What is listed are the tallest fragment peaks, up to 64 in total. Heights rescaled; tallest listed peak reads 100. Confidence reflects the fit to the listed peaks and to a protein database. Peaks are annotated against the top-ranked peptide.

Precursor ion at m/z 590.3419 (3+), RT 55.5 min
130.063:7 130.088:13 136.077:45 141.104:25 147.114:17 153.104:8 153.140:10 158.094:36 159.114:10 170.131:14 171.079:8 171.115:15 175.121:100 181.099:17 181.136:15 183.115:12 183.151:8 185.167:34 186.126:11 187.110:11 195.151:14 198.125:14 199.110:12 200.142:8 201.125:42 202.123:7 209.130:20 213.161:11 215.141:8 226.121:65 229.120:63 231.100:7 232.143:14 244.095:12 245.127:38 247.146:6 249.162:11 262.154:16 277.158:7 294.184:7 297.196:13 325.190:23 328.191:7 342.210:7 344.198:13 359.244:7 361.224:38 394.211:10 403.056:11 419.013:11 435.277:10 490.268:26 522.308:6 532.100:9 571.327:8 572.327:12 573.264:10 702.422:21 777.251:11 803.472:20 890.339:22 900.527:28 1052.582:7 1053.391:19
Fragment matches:
ion	m/z
y1 +R	175.121
y2 +S	262.154
y3 +V	361.224
y4 +E	490.268
y6 +LV	702.422
y7 +T	803.472
y8 +P	900.527
y1-17	158.094
y2-17	245.127
y3-17	344.198
y5-18	571.327
int VEV	328.191
Call: KKVPQ(deam)VSTPTLVEVSR
How sure: low, 60%
Alternatives: KKVPQVSTPTLVEVSR isolated at M+1 [very low, 30%]
Organism: Homo sapiens
Precursor neutral mass: 1768.004 Da

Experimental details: Species of origin: Homo sapiens. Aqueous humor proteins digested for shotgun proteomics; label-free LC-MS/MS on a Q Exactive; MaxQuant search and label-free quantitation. Recorded for this sample: material: aqueous humor; method: label-free shotgun LC-MS/MS, Q Exactive. Note that fragmentation was by HCD.